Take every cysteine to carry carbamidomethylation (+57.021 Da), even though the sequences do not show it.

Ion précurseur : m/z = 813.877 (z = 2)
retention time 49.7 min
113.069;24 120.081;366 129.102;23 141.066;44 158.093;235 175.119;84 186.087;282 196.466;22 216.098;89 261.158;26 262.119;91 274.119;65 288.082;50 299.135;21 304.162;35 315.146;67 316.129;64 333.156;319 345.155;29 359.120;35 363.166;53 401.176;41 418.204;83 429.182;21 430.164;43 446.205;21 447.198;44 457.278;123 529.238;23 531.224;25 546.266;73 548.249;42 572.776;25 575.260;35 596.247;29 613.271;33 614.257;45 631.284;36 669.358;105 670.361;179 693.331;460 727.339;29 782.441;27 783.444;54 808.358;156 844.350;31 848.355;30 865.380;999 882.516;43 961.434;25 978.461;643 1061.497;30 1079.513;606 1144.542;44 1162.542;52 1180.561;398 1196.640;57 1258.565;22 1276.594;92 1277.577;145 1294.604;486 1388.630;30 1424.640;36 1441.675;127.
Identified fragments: 175.119 y1, 304.162 y2, 418.204 y3, 546.266 y4, 693.331 y5, 808.358 y6, 865.380 y7, 978.461 y8, 1079.513 y9, 1180.561 y10, 1294.604 y11, 1441.675 y12, 186.087 b2, 333.156 b3, 447.198 b4, 548.249 b5, 401.176 y3-NH3, 529.238 y4-NH3, 848.355 y7-NH3, 961.434 y8-NH3, 1061.497 y9-H2O, 1162.542 y10-H2O, 1276.594 y11-H2O, 1277.577 y11-NH3, 1424.640 y12-NH3, 315.146 b3-H2O, 316.129 b3-NH3, 531.224 b5-NH3, 631.284 b6-H2O, 158.093 a2, 216.098 int NT, 262.119 int FN, 345.155 int FNT-H2O, 363.166 int FNT, 120.081 imm F
Proposed peptide: NAFNTTLGDFQNER
Match probability: 0.99
Theoretical neutral mass: 1625.7434 Da; Intensity explained: 83%; Bond coverage: 12 of 13; Taxon: Sordaria macrospora; Neutral mass: 1625.739 Da; Order taken from the database: N1-A2
Apparently also in the isolation window: DGDAAGEQVIPDPVGGK (2+), giving 261.158 y3, 288.082 b3, 359.120 b4, 457.278 y5, 669.358 y7, 782.441 y8

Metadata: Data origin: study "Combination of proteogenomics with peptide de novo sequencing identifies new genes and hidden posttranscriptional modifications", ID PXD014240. The sample was prepared from Sordaria macrospora. Conditions of this sample: strain: R19027 (wild type); genotype: wild type; genome: PRJNA391581; material: mycelium; time: 7 days; medium: BMM liquid medium; method: trypsin digestion, pH 8. Digestion of the proteins employed trypsin.